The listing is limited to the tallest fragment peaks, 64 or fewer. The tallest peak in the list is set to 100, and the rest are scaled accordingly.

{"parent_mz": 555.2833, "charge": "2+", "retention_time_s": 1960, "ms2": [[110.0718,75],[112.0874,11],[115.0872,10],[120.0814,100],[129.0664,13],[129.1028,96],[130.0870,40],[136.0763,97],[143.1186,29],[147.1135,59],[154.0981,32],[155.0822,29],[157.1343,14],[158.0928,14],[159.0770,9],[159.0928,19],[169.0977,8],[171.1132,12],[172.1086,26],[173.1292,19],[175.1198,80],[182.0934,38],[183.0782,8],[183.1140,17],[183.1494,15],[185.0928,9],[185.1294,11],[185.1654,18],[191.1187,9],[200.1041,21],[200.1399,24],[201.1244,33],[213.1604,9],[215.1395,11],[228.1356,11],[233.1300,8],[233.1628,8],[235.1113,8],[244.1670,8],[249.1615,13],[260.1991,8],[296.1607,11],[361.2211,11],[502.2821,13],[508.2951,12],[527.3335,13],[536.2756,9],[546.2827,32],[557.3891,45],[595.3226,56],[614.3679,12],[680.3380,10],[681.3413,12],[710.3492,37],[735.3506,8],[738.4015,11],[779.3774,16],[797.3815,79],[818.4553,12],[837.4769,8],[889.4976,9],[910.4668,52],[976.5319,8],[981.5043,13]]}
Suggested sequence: QALSDSFSVR, 99%
Modified residues: none
Molecular formula: C47H76N14O17
Matched intensity: 39%
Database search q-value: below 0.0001
Neutral mass: 1108.552 Da
Residues the ladder does not order: S8-V9
Peak annotations:
175.12,y_1
361.22,y_3
508.30,y_4
595.32,y_5
710.35,y_6
797.38,y_7
910.47,y_8
981.50,y_9
200.10,b_2
158.09,y_1-NH3
779.38,y_7-H2O
182.09,b_2-H2O
183.08,b_2-NH3
296.16,b_3-NH3
172.11,a_2
546.28,p-H2O++
112.09,immonium R-NH3
120.08,immonium F

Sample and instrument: The peptides come from proteins digested with trypsin. Fragmentation type: HCD.